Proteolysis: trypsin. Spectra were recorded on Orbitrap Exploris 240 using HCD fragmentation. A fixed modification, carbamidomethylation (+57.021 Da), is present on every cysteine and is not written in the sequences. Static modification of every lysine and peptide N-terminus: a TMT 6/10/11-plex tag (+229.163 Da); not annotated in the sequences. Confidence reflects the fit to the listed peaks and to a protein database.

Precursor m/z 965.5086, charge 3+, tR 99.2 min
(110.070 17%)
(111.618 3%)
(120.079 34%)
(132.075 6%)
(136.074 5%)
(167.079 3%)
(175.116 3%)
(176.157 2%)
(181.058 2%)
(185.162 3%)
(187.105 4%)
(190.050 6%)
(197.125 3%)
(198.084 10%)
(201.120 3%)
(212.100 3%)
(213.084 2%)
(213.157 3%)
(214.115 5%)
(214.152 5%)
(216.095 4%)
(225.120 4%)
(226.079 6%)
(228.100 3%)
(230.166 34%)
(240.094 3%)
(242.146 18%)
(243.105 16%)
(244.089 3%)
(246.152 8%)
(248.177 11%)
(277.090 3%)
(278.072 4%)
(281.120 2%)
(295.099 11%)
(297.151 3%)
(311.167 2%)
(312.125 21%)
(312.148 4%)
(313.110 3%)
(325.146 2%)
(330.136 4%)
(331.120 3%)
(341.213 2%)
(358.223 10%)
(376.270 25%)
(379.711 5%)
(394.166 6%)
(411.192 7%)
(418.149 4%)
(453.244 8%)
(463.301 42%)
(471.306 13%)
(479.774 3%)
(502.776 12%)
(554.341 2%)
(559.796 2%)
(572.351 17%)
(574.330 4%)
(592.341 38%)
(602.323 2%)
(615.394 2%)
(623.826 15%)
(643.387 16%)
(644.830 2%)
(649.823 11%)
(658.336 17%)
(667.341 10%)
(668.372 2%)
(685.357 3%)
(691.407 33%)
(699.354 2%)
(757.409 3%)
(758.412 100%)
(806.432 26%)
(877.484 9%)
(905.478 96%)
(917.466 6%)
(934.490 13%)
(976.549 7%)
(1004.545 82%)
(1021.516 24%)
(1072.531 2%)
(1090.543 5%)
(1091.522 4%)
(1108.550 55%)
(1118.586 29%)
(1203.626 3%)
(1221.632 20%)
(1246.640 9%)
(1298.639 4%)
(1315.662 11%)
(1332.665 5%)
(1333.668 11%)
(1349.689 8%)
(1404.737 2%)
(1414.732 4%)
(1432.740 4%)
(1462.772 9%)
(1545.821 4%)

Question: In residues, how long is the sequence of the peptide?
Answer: The peptide has 22 residues.

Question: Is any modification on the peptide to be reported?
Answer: No, there is none to report.

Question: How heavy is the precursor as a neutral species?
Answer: A neutral mass of 2893.504 Da follows from (m/z − 1.00728) × 3.

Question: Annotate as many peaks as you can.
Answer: {"y1": 376.270, "y2": 463.301, "y3": 592.341, "y4": 691.407, "y5": 806.432, "y6": 934.490, "y7": 1021.516, "y8": 1108.550, "y9": 1221.632, "y10": 1349.689, "y11": 1462.772, "b1": 358.223, "b2": 471.306, "b3": 572.351, "b4": 643.387, "b5": 758.412, "b6": 905.478, "b7": 1004.545, "b8": 1118.586, "b9": 1246.640, "b10": 1333.668, "b11": 1432.740, "b12": 1545.821, "y3-18": 574.330, "y6-17": 917.466, "y8-18": 1090.543, "y8-17": 1091.522, "y9-18": 1203.626, "y10-17": 1332.665, "b3-18": 554.341, "b10-18": 1315.662, "b11-18": 1414.732, "a4": 615.394, "a6": 877.484, "a7": 976.549, "a11": 1404.737, "int VL-28": 185.162, "int SV": 187.105, "int QS-18": 198.084, "int IS": 201.120, "int VL": 213.157, "int VN": 214.115, "int LQ-28": 214.152, "int QS": 216.095, "int LQ": 242.146, "int NQ": 243.105, "int QD": 244.089, "int NQS-18": 312.125, "int SQD-18": 313.110, "int NQS": 330.136, "int SQD": 331.120, "int VLQ": 341.213, "int SSQD": 418.149, "imm F": 120.079, "cleaved tag": 230.166}

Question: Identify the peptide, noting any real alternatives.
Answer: QLTADFVNQSVLQISSQDVESK
Est. probability: 99%

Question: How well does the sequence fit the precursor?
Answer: Compared with the calculated m/z (965.5219), the error amounts to -13.8 ppm.

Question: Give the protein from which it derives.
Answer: Nesprin-1 (Syne1, Q6ZWR6), residues 6967 to 6988.

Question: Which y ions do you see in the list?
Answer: y1, y2, y3, y4, y5, y6, y7, y8, y9, y10 and y11.